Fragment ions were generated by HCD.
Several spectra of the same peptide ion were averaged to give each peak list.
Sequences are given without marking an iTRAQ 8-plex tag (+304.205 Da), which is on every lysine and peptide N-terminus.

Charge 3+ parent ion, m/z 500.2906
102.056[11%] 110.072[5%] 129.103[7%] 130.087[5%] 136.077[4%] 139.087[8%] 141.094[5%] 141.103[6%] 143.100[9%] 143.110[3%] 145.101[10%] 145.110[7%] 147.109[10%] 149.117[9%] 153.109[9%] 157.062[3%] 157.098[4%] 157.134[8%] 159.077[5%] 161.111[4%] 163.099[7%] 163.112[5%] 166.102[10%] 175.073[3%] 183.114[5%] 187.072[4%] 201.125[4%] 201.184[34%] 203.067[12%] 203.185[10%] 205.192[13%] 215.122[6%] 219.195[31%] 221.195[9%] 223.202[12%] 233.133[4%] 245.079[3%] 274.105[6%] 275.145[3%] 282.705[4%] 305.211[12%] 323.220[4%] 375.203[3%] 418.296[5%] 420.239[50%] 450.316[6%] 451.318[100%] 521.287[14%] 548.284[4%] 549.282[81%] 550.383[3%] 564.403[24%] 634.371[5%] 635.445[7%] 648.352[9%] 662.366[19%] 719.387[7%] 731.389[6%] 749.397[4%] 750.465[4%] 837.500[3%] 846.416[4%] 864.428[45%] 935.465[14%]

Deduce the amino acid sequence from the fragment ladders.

Converting the precursor at m/z 500.2906 (3+) to neutral mass gives 1497.850 Da.

The y-ion series, read from the C-terminus, with a start of 19.018 (water plus a proton):
y1 451.318: +432.300 = K(+304.21)
y2 564.403: +113.085 = L/I
y3 635.445: +71.042 = A
y4 750.465: +115.020 = D
y5 837.500: +87.035 = S
Whole peptide (MH+) minus the last y ion: 661.36 = an unread stretch

b ladder, starting at 1.007 for a proton, read from the N-terminus:
b1 420.239: +419.232 = D with the terminal +304.21
b2 549.282: +129.043 = E
b3 662.366: +113.084 = L/I
b4 749.397: +87.031 = S
b5 864.428: +115.031 = D
b6 935.465: +71.037 = A
Delta mass, final b ion to full peptide (MH+ minus water): 545.38 = a gap that may be K(+304.21) + L/I (this step gives no order)

The matched peptide reads DELSDALK and has a calculated mass of 1497.850 Da. The steps do not tell L from I, so the letters chosen there are not shown by the ladders.

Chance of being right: 0.99
Peak identities: imm(E) (102.06), int(DA-CO) (159.08), int(SD-CO) (175.07), int(LS-H2O) (183.11), int(DA) (187.07), int(LS) (201.13), int(SD) (203.07), int(SDA) (274.11), y2²⁺ (282.71), intact tag (305.21), b1 (420.24), y1 (451.32), a2 (521.29), b2 (549.28), y2 (564.40), a3 (634.37), y3 (635.45), b3 (662.37), b4-H2O (731.39), b4 (749.40), y4 (750.47), y5 (837.50), b5-H2O (846.42), b5 (864.43), b6 (935.47)